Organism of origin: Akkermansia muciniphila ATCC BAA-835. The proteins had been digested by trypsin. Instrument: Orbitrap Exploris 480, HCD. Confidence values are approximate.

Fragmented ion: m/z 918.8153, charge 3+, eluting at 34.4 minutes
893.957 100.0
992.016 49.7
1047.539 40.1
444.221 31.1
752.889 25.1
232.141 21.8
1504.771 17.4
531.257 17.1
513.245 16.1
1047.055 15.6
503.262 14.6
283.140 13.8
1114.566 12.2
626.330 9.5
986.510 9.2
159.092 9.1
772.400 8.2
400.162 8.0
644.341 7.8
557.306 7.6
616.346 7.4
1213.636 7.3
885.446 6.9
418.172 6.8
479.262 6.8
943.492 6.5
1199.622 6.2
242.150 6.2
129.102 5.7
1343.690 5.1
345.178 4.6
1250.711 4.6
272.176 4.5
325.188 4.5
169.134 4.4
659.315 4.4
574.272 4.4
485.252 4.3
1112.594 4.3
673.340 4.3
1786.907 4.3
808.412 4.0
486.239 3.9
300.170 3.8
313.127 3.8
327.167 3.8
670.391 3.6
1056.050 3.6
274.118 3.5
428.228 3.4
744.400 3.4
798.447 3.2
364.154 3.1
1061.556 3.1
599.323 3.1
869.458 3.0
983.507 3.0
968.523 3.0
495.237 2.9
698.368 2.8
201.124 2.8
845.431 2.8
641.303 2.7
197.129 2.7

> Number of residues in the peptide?
It has 26 residues.

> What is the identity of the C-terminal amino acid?
That is arginine (R).

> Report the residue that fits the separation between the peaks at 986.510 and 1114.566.
A difference of 128.056 is observed; it matches glutamine (Q), residue mass 128.059.

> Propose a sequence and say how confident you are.
LSGSWIQPVPGQPGHVQGMQLLPDGR 0.99

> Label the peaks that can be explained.
232.141 is y2+, 444.221 is y4+, 557.306 is y5+, 670.391 is y6+, 798.447 is y7+, 986.510 is y9+, 1114.566 is y10+, 1213.636 is y11+, 1504.771 is y14+, 752.889 is y14++, 845.431 is y16++, 1786.907 is y17+, 893.957 is y17++, 943.492 is y18++, 992.016 is y19++, 1056.050 is y20++, 1112.594 is y21++, 201.124 is b2+, 345.178 is b4+, 531.257 is b5+, 644.341 is b6+, 772.400 is b7+, 869.458 is b8+, 968.523 is b9+, 808.412 is y15-NH3++, 885.446 is y17-NH3++, 983.507 is y19-NH3++, 1047.539 is y20-NH3++, 327.167 is b4-H2O+, 513.245 is b5-H2O+, 626.330 is b6-H2O+, 503.262 is a5+, 616.346 is a6+, 744.400 is a7+, 169.134 is int PV-CO, 197.129 is int PV, 242.150 is int IQ, 272.176 is int WI-CO, 274.118 is int SW, 283.140 is int PGQ, 300.170 is int WI, 325.188 is int QPV, 418.172 is int SGSW, 428.228 is int WIQ, 479.262 is int PVPGQ, 574.272 is int PGQPGH, 159.092 is immonium W

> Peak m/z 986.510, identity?
m/z 986.510 is assigned as y9+, that is, the last 9 residues (GMQLLPDGR), charge 1+.

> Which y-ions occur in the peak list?
y2, y4, y5, y6, y7, y9, y10, y11, y14, y16, y17, y18, y19, y20 and y21.